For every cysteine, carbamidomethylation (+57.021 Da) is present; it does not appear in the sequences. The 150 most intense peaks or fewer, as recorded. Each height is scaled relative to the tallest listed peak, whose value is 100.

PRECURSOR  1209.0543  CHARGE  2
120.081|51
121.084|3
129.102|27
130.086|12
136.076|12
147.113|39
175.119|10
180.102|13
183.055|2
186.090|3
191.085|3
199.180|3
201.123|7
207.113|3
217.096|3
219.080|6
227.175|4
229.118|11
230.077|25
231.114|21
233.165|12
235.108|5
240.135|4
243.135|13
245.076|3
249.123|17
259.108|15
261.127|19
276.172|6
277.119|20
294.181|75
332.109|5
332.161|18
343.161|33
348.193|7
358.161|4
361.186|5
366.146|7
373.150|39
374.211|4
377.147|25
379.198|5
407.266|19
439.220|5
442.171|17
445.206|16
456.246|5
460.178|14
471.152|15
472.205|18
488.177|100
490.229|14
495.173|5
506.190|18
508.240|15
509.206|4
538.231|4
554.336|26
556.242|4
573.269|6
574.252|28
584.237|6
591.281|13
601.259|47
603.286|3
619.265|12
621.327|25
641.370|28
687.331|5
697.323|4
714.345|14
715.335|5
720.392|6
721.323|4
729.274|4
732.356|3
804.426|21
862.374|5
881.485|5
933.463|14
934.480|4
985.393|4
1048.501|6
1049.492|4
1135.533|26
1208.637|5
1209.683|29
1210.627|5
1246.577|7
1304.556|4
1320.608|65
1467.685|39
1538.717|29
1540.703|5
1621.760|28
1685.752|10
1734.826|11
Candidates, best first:
  EFNDLLM(ox)AFGQSDEYSFIFK | 0.99
Modified residues: oxidation on M7 | Theoretical neutral mass: 2416.0933 Da | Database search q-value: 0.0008 | Measured neutral mass: 2416.094 Da
Labelled peaks:
m/z 120.081: F immonium
m/z 121.084: F immonium 13C
m/z 129.102: y1-18
m/z 130.086: y1-17
m/z 136.076: Y immonium
m/z 147.113: y1
m/z 191.085: int M(ox)A-28
m/z 199.180: int LL-28
m/z 201.123: int DL-28
m/z 207.113: int SF-28
m/z 217.096: int SF-18
m/z 219.080: int M(ox)A
m/z 227.175: int LL
m/z 229.118: int DL
m/z 230.077: int ND
m/z 235.108: int SF
m/z 245.076: int DE
m/z 249.123: a2
m/z 259.108: b2-18
m/z 261.127: int LM(ox)
m/z 276.172: y2-18
m/z 277.119: b2
m/z 294.181: y2
m/z 332.109: int SDE
m/z 332.161: int LM(ox)A
m/z 343.161: int NDL
m/z 348.193: int SFI
m/z 366.146: int M(ox)AF
m/z 373.150: b3-18
m/z 374.211: int LLM(ox)
m/z 377.147: int FND
m/z 407.266: y3
m/z 456.246: int NDLL
m/z 488.177: b4-18
m/z 490.229: int FNDL
m/z 495.173: int SDEY
m/z 506.190: b4
m/z 554.336: y4
m/z 591.281: a5
m/z 601.259: b5-18
m/z 619.265: b5
m/z 641.370: y5
m/z 714.345: b6-18
m/z 715.335: b6-17
m/z 732.356: b6
m/z 804.426: y6
m/z 862.374: b7-17
m/z 933.463: y7
m/z 1048.501: y8
m/z 1135.533: y9
m/z 1246.577: y10-17
m/z 1320.608: y11
m/z 1467.685: y12
m/z 1538.717: y13
m/z 1621.760: y14-64
m/z 1685.752: y14

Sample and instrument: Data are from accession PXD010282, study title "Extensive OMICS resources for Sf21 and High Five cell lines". Organisms in this study: Spodoptera frugiperda and Trichoplusia ni. Recorded for this sample: strain: Sf21; material: cells; extract: tryptic peptides, high pH reversed-phase prefractionated; method: MaxQuant Andromeda peak list, HCD FTMS. The protease used was trypsin. Fragments with a clear isotope pattern were recalculated as singly charged ions.